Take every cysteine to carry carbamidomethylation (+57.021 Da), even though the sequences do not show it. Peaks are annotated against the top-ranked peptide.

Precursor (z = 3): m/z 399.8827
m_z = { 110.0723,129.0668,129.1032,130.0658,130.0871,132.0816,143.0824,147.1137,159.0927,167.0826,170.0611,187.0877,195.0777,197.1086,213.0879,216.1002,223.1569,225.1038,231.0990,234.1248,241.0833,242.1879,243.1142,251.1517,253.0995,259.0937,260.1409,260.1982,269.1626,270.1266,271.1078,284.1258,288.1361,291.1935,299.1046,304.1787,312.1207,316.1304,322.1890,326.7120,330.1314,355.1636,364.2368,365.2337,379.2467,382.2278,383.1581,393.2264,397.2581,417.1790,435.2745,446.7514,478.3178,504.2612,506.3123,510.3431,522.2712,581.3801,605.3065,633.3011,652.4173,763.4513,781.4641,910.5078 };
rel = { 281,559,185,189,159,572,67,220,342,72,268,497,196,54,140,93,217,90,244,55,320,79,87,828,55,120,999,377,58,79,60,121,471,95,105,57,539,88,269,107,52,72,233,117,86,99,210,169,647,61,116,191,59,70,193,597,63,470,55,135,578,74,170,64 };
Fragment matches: 147.1137 y1 | 260.1982 y2 | 397.2581 y3 | 510.3431 y4 | 581.3801 y5 | 291.1935 y5^2 | 652.4173 y6 | 326.7120 y6^2 | 781.4641 y7 | 910.5078 y8 | 288.1361 b2 | 417.1790 b3 | 129.1032 y1-H2O | 130.0871 y1-NH3 | 242.1879 y2-H2O | 379.2467 y3-H2O | 763.4513 y7-H2O | 382.2278 y7-H2O^2 | 446.7514 y8-H2O^2 | 270.1266 b2-H2O | 260.1409 a2 | 143.0824 int(AA) | 223.1569 int(LH-CO) | 231.0990 int(EE-CO) | 241.0833 int(EE-H2O) | 251.1517 int(LH) | 259.0937 int(EE) | 312.1207 int(EEA-H2O) | 316.1304 int(WE) | 322.1890 int(ALH) | 330.1314 int(EEA) | 364.2368 int(LHL) | 393.2264 int(AALH) | 435.2745 int(ALHL) | 110.0723 imm. H | 159.0927 imm. W
Ranking:
* TWEEAALHLK (very high, 99%)
Elemental formula: C55H84N14O16; Precursor error: +6.1 ppm; From protein: Nucleotide triphosphate diphosphatase NUDT15 (NUDT15, Q9NV35); Residues: 64-73; Precursor neutral mass: 1196.626 Da; Order not shown by the fragments: T1-W2

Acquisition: Taxon: Homo sapiens. Peptide fragmentation: HCD.